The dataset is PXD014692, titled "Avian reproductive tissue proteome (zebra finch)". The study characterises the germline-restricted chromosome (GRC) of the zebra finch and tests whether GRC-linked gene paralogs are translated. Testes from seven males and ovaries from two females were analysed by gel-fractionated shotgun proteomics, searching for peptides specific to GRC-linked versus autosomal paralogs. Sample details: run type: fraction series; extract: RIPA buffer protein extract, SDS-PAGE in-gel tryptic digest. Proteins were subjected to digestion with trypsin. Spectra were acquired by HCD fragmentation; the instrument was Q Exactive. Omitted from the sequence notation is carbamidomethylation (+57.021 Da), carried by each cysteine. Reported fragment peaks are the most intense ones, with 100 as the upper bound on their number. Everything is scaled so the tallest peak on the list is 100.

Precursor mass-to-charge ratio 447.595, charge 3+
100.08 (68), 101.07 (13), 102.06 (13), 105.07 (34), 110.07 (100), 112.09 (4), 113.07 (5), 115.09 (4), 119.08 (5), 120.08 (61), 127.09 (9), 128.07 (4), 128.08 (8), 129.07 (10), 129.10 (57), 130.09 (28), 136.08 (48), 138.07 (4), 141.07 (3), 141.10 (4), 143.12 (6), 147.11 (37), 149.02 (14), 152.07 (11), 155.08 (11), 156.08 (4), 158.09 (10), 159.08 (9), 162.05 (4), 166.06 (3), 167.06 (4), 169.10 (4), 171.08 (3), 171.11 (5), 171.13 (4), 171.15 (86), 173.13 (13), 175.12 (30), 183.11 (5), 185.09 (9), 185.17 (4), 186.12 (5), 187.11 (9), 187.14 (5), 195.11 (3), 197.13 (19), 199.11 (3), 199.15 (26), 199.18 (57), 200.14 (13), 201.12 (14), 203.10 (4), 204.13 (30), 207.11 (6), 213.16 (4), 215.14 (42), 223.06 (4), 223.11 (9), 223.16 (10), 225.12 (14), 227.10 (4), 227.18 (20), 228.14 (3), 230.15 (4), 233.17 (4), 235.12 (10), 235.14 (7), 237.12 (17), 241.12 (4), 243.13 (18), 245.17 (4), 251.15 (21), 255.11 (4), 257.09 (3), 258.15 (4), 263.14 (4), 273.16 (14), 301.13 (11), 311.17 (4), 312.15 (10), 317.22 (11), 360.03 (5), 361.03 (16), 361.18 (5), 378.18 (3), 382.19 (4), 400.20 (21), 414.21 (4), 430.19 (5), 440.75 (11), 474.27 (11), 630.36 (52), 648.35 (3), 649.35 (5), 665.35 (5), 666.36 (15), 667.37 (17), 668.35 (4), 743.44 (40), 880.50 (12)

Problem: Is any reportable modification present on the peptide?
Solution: No, none to report.

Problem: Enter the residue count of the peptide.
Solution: Residue count: 12.

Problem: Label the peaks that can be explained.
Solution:
ion	m/z
Imm-E	102.06
Imm-H	110.07
Imm-R-NH3	112.09
Imm-Y	136.08
y1-NH3	158.09
a2	171.15
y1	175.12
b2	199.15
y3	361.18
internal-VYH	400.20
y8++	440.75
y4	474.27
y6	630.36
y7	743.44
y8	880.50

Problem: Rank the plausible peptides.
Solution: VVVYHLGVLGER - high, 99%

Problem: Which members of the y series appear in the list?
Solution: y1, y3, y4, y6, y7 and y8.

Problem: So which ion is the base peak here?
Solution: The m/z 110.07 peak is Imm-H, meaning the immonium ion of histidine.

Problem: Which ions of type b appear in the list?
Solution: b2.